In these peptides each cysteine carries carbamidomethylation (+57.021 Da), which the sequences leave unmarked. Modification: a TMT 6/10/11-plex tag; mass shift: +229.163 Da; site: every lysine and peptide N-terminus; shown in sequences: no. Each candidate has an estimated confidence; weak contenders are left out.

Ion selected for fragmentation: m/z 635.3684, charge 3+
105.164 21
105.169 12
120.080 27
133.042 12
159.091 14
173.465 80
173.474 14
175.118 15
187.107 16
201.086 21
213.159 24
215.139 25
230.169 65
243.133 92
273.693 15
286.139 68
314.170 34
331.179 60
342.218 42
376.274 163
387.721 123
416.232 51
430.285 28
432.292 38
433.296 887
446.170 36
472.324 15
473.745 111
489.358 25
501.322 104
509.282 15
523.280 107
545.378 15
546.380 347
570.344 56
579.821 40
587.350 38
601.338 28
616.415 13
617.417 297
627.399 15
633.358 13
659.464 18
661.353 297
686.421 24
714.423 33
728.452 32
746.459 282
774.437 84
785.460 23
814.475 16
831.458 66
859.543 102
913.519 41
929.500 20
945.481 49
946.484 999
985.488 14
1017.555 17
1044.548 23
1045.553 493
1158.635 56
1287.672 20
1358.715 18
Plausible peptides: {"SLACLGDVIEALGK": 0.99}
Modifications: only the fixed ones | Chemical formula: C78[13C]8H148N18[15N]2O25S | Calculated mass: 1903.0854 Da | Mass error: -1.1 ppm | Organism: Chaetomium thermophilum | Neutral mass: 1903.083 Da
Marked peaks: C(cam) immonium at 133.042, int(EA) at 201.086, int(VI) at 213.159, int(IE-CO) at 215.139, whole tag at 230.169, int(IE) at 243.133, y3++ at 273.693, int(LGD) at 286.139, int(IEA) at 314.170, y1 at 376.274, b2 at 430.285, y2 at 433.296, int(CLGD) at 446.170, b3 at 501.322, y3 at 546.380, y4 at 617.417, a4 at 633.358, b4 at 661.353, y5-H2O at 728.452, y5 at 746.459, b5 at 774.437, b6 at 831.458, y6 at 859.543, b7 at 946.484, a8 at 1017.555, b8 at 1045.553, b9 at 1158.635, b10 at 1287.672, b11 at 1358.715

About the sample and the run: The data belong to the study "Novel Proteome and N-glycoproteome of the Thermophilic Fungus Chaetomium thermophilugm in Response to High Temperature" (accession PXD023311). The sample was sourced from Thermochaetoides thermophila. Experimental condition: strain: CGMCC 3.17990; material: mycelium; medium: CCM medium; time: 3 days growth; temperature: 30, 50 and 55 °C mixed in one TMT set; fraction: 15. Enzyme used for proteolysis: trypsin. Instrument: Q Exactive Plus; fragmentation: HCD.